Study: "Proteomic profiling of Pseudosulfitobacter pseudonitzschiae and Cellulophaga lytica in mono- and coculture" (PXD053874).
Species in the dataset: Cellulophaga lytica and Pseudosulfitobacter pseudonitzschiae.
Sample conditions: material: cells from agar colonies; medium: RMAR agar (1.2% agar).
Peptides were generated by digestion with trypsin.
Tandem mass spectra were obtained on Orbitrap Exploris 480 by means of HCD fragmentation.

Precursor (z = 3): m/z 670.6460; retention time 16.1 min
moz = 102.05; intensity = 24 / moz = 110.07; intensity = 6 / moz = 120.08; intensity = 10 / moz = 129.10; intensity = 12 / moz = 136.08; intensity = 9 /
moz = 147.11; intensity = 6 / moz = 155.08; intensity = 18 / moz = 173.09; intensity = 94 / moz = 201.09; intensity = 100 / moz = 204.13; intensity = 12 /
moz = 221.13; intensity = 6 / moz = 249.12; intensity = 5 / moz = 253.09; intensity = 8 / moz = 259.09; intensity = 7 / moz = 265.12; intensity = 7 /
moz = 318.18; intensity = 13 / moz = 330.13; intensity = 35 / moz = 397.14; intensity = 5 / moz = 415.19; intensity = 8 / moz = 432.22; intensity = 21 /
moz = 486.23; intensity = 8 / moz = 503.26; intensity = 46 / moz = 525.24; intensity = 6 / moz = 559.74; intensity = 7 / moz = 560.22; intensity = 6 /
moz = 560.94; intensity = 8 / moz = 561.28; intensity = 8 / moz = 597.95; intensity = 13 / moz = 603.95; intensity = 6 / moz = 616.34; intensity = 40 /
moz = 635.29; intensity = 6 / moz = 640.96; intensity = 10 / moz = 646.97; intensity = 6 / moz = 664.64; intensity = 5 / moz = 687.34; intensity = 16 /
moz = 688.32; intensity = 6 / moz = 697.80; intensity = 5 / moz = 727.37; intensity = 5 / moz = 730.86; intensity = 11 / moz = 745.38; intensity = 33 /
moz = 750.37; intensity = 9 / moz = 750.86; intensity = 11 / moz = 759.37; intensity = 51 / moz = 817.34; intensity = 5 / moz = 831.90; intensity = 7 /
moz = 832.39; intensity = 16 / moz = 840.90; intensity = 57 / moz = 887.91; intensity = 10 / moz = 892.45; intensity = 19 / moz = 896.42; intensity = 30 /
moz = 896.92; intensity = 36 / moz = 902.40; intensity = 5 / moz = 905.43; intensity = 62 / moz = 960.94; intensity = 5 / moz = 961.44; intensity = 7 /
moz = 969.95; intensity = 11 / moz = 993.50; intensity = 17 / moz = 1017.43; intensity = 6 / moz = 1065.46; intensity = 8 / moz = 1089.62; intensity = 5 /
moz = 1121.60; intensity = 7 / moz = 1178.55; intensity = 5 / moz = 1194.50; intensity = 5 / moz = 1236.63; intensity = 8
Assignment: AEEYGSHDKTFEIANNGK [very strong, 99%]
Formula: C86H128N24O32
Calculated mass: 2008.9126 Da
Share of listed intensity explained: 88%
Cleavages seen: 17 of 17
Protein match: Isocitrate dehydrogenase [NADP] (Celly_0015, F0RFA8)
Location: 413-430
Precursor neutral mass: 2008.916 Da
Marked peaks: [(201.09, "b2"), (173.09, "a2"), (905.43, "y16^2"), (840.90, "y15^2"), (759.37, "y14^2"), (503.26, "y5"), (616.34, "y6"), (896.92, "y16-NH3^2"), (330.13, "b3"), (745.38, "y7"), (896.42, "y16-H2O^2"), (102.05, "Imm-E"), (432.22, "y4"), (892.45, "y8"), (993.50, "y9"), (687.34, "y12^2"), (832.39, "y15-NH3^2"), (318.18, "y3"), (204.13, "y2"), (129.10, "y1-H2O"), (730.86, "y13^2"), (750.86, "y14-NH3^2"), (969.95, "y17^2"), (120.08, "Imm-F"), (750.37, "y14-H2O^2"), (136.08, "Imm-Y"), (486.23, "y5-NH3"), (253.09, "HD internal"), (560.94, "y15^3"), (1236.63, "y11"), (415.19, "y4-NH3"), (831.90, "y15-H2O^2"), (1121.60, "y10"), (961.44, "y17-NH3^2"), (259.09, "EE internal"), (559.74, "b10^2"), (1017.43, "b9"), (221.13, "TF-CO internal"), (147.11, "y1"), (603.95, "y16^3"), (110.07, "Imm-H"), (646.97, "y17^3"), (960.94, "y17-H2O^2"), (664.64, "p-H2O^3"), (727.37, "y7-H2O"), (697.80, "b12^2"), (249.12, "TF internal")]